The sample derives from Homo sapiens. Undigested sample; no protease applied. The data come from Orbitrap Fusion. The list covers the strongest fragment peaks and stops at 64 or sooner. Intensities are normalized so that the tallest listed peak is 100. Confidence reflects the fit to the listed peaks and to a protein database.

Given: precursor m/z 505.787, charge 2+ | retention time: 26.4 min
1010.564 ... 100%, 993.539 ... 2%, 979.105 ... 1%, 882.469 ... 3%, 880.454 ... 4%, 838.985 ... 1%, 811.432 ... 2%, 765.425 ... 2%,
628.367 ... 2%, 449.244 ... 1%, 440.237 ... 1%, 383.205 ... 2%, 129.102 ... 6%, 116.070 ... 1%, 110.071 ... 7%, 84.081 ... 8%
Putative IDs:
#1 KAVETVHNL (90%)
Share of listed intensity explained: 88% | From protein: Negative elongation factor C/D (NELFCD, Q8IXH7) | Neutral mass: 1009.559 Da | Order taken from the database: V3-V6
Explained peaks: y3+ (383.21); y7+ (811.43); y8+ (882.47); b6+ (628.37); b7+ (765.43); b8++ (440.24); p+ (1010.56); immonium K-NH3 (84.08); immonium H (110.07)